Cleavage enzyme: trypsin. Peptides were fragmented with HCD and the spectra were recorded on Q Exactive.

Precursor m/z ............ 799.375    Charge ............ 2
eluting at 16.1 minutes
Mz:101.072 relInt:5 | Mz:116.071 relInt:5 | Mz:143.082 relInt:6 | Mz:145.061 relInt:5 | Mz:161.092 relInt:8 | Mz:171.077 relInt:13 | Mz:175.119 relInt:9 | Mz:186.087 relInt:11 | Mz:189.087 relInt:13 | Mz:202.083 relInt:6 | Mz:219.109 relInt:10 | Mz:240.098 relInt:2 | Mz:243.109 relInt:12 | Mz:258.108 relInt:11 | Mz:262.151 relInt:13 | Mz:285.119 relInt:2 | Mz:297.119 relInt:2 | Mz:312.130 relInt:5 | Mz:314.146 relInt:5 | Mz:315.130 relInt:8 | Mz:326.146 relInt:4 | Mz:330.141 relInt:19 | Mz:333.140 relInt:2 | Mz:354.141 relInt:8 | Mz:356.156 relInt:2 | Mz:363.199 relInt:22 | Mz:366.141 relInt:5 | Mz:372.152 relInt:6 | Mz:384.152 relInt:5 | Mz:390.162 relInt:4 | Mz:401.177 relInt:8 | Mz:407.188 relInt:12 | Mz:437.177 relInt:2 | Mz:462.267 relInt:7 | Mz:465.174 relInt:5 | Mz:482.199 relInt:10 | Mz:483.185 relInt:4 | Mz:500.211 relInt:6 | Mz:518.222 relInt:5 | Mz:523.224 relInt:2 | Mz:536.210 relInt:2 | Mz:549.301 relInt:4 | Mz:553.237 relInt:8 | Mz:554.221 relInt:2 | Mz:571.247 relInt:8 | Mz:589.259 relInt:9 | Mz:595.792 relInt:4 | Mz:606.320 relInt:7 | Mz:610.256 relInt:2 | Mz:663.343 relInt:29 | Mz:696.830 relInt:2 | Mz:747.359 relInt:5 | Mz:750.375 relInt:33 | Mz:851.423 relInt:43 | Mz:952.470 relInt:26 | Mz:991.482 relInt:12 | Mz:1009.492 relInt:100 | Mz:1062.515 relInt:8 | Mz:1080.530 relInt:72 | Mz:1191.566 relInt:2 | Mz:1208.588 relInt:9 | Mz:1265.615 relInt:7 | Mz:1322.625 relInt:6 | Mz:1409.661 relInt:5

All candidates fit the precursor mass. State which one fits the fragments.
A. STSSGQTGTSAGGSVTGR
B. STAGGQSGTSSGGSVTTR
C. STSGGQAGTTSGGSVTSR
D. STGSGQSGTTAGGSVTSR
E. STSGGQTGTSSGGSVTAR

The answer is C, STSGGQAGTTSGGSVTSR. For the b and y ions, the match counts are 4 for A, 7 for B, 21 for C, 15 for D and 10 for E.

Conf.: 99%
Interpreted peaks: 101.072 immonium Q, 145.061 int(SG), 161.092 a2, 171.077 b2-18, 175.119 y1, 186.087 int(GQ), 189.087 b2, 202.083 int(SGG), 243.109 int(GGQ), 258.108 b3-18, 262.151 y2, 314.146 int(GGQA), 315.130 b4-18, 330.141 int(SGGQ), 333.140 b4, 363.199 y3, 372.152 b5-18, 390.162 b5, 462.267 y4, 500.211 b6-18, 518.222 b6, 549.301 y5, 571.247 b7-18, 589.259 b7, 595.792 y13-18^2, 606.320 y6, 663.343 y7, 750.375 y8, 851.423 y9, 952.470 y10, 991.482 y11-18, 1009.492 y11, 1062.515 y12-18, 1080.530 y12, 1191.566 y13-17, 1208.588 y13, 1265.615 y14, 1322.625 y15, 1409.661 y16